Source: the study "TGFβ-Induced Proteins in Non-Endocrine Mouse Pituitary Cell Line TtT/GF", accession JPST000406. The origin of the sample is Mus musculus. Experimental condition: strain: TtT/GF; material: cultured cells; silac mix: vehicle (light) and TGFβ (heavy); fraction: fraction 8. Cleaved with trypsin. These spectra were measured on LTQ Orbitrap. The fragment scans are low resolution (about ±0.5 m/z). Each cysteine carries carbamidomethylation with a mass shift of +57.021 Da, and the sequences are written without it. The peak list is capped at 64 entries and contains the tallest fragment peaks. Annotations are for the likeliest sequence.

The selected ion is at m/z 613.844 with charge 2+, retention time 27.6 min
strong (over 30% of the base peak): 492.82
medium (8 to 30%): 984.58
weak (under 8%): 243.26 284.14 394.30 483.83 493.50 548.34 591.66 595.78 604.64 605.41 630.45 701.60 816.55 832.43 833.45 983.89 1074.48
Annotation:
- b2, 243.26
- y3, 394.30
- y9^2, 492.82
- y4, 493.50
- y10-H2O^2, 548.34
- y5, 630.45
- y7, 816.55
- b8, 833.45
- y9, 984.58
Suggested sequence: IEPADAHVLQK(+6.02) (0.99)
PTMs: a heavy SILAC label on K11
Elemental formula: C48[13C]6H89N15O17
Calculated mass: 1225.6762 Da
Share of listed intensity explained: 83%
Bonds covered: 5 of 10
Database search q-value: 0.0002
Protein: N-alpha-acetyltransferase 50 (Naa50, Q6PGB6)
Position in protein: 142-152